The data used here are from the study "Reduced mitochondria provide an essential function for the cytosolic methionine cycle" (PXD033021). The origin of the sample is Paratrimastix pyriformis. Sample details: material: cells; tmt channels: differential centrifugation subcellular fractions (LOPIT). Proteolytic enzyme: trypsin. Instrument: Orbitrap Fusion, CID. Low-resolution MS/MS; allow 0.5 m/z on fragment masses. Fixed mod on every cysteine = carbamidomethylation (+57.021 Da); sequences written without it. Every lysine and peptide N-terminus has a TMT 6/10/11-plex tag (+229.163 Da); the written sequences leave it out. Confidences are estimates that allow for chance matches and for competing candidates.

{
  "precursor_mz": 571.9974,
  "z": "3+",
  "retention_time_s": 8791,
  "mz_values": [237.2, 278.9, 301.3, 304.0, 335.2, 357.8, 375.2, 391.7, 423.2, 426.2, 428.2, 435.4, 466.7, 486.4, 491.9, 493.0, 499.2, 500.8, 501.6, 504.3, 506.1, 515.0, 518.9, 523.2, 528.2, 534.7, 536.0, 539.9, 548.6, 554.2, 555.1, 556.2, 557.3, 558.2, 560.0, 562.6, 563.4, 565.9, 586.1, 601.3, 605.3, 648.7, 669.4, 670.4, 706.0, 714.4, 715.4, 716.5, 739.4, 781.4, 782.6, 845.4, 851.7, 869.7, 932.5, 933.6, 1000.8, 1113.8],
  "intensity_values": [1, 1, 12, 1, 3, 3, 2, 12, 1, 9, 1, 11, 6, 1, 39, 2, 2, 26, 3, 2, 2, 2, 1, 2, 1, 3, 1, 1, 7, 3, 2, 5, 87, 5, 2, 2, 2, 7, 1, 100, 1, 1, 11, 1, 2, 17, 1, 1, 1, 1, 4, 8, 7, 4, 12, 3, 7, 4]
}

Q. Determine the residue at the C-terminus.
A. Arginine [R].

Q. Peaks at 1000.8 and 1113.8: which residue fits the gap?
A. The observed gap, 113.0, agrees with the residue mass of leucine or isoleucine (L/I), 113.1.

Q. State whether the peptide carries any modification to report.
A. No modifications to list.

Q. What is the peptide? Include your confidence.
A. {"VVQLLSMLPEAER": "99%"}

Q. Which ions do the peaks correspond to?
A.
mz,ion
601.3,y5+
557.3,b8++
491.9,b7-H2O++
500.8,b7++
714.4,y6+
932.5,y8+
301.3,a1+ or y5++
391.7,b5++
435.4,b6++
669.4,b4+
426.2,b6-H2O++
845.4,y7+
851.7,b6-H2O+
1000.8,b7+
548.6,b8-H2O++
466.7,y8++
869.7,b6+
782.6,b5+
1113.8,b8+
357.8,y6++
933.6,y8+ 13C
706.0,b11++
670.4,b4+ 13C
715.4,y6+ 13C